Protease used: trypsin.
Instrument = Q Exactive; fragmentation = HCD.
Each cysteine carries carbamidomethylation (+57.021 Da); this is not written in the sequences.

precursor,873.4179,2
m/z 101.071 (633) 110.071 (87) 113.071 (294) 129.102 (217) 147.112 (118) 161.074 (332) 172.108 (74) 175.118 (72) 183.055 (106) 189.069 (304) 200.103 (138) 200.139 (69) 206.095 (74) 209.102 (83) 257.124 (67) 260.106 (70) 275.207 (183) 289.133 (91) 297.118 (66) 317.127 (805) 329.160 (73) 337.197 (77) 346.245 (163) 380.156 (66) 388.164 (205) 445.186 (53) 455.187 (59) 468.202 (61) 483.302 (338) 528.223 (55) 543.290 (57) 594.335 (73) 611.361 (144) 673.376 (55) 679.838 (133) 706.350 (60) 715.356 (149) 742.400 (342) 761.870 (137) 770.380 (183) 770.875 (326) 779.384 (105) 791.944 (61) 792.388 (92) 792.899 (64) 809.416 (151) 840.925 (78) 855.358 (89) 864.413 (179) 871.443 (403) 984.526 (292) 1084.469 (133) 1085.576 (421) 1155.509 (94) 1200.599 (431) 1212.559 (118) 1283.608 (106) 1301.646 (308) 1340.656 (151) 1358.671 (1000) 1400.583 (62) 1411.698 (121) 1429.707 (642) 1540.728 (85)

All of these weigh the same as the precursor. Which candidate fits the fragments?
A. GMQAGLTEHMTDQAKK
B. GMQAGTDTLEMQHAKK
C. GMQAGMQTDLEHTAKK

Choice B (GMQAGTDTLEMQHAKK). Ion types: b and y; matched: 14 for A, 22 for B and 14 for C.

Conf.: 0.99
Peak annotations: 1358.671 (y12); 317.127 (b3); 1429.707 (y13); 101.071 (imm. Q); 1200.599 (y10); 1085.576 (y9); 871.443 (y7); 742.400 (y6); 483.302 (y4); 161.074 (a2); 770.875 (y14-NH3++); 1301.646 (y11); 189.069 (b2); 984.526 (y8); 129.102 (y1-H2O); 388.164 (b4); 770.380 (y14-H2O++); 275.207 (y2); 864.413 (parent-H2O++); 346.245 (y3); 1340.656 (y12-H2O); 715.356 (y13++); 611.361 (y5); 200.103 (QA internal); 679.838 (y12++); 1411.698 (y13-H2O); 147.112 (y1); 779.384 (y14++); 289.133 (a3); 110.071 (imm. H); 1540.728 (y14-NH3); 209.102 (HA internal); 337.197 (HAK internal); 172.108 (QA-CO internal); 594.335 (y5-NH3); 260.106 (MQ internal); 200.139 (AK internal); 257.124 (QAG internal); 1400.583 (b13); 468.202 (MQHA internal); 706.350 (y13-H2O++); 543.290 (y9++); 528.223 (b6-H2O); 445.186 (b5)